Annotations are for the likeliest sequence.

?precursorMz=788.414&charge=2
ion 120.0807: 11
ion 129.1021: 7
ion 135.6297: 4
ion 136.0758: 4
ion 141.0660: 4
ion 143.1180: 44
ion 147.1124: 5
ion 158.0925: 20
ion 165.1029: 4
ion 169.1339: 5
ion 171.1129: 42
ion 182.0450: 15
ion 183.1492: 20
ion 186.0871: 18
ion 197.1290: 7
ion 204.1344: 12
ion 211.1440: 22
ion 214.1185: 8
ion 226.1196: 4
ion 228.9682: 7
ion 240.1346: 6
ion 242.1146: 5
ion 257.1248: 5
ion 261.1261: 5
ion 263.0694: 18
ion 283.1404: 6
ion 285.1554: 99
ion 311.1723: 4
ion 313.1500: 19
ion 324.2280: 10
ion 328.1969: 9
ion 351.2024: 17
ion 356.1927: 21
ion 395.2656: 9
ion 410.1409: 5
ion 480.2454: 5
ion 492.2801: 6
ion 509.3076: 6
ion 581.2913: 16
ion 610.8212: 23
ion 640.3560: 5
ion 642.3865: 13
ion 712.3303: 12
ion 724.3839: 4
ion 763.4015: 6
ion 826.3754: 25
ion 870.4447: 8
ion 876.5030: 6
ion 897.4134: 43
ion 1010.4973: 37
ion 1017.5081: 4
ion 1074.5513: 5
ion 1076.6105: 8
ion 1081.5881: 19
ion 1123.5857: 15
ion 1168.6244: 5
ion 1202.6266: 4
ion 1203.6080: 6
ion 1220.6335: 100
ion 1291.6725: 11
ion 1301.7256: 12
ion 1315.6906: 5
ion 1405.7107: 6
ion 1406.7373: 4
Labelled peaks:
ion	m/z
immonium F	120.0807
y1-H2O	129.1021
a2	143.1180
y1	147.1124
int(NA-CO)	158.0925
b2	171.1129
int(PL-CO)	183.1492
int(NA)	186.0871
y2	204.1344
int(PL)	211.1440
int(VN)	214.1185
int(NAP)	283.1404
b3	285.1554
int(PLL)	324.2280
a4	328.1969
y3	351.2024
b4	356.1927
int(APLL)	395.2656
y4	480.2454
int(PLLAN)	509.3076
y5	581.2913
y11++	610.8212
y6	712.3303
y7	826.3754
y8	897.4134
y9	1010.4973
y10	1123.5857
y11-H2O	1202.6266
y11-NH3	1203.6080
y11	1220.6335
y12	1291.6725
y13	1405.7107
Proposed peptides:
- AVNAPLLANMTEFGK, 0.99
Modified residues: none
Monoisotopic mass: 1574.8127 Da
Matched intensity: 75%
Bonds covered: 13 of 14
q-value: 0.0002
Observed mass: 1574.813 Da
Stretches of unproven order: A1-V2
Likely also present: DM(ox)FSPDLNPGELVK/2 at m/z 789.38, with b2 263.0694, b3 410.1409, y6 642.3865, y10 1081.5881, y11 1168.6244, y12 1315.6906

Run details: Recorded for this sample: organism: Metallosphaera javensis and Candidatus Micrarchaeota ARM-1; material: whole cells; treatment: co-culture with symbiont ARM-1. Digestion protease: trypsin. Acquired on Orbitrap Exploris 480 with HCD.